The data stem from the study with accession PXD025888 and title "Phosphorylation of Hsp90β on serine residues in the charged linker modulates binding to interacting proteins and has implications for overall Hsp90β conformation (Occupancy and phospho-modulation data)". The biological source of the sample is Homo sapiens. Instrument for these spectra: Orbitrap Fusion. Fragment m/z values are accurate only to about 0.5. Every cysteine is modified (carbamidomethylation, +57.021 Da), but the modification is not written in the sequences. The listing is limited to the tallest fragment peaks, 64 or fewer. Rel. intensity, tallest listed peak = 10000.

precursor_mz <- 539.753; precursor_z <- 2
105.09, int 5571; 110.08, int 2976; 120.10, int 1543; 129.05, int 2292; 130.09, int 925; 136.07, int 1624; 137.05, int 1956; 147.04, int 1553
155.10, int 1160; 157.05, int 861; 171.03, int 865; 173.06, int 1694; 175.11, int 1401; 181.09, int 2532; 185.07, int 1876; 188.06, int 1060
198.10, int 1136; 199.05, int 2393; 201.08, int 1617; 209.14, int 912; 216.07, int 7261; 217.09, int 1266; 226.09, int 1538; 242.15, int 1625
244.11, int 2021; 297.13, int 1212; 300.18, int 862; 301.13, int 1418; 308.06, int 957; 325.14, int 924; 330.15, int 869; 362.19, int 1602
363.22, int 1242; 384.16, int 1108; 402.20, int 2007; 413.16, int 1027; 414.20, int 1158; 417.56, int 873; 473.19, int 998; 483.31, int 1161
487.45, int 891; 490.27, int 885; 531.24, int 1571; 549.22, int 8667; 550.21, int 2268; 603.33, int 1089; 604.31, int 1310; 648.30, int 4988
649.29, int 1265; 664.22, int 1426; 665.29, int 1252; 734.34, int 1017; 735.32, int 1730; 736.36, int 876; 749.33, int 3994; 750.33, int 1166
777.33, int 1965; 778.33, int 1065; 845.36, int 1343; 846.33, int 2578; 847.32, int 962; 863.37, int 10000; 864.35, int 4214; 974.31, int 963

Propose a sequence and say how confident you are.
1. SQNTVFCGR[Label:13C(6)15N(4)], probability 0.99

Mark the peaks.
y7: 863.37
y4: 549.22
b2: 216.07
y5: 648.30
y7 M+1: 864.35
y6: 749.33
y7-NH3: 846.33
b2-NH3: 199.05
y4 M+1: 550.21
y3: 402.20
y1: 185.07
y2: 242.15
immonium F: 120.10
y7-H2O: 845.36
y5 M+1: 649.29
y6 M+1: 750.33
b2-H2O: 198.10
y3-H2O: 384.16
a2: 188.06
b4-H2O: 413.16
y7-NH3 M+1: 847.32
b3: 330.15

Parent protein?
THO complex subunit 1 (THOC1, Q96FV9), residues 150 to 158.

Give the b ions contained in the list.
b2 and b3.

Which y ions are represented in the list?
y1, y2, y3, y4, y5, y6 and y7.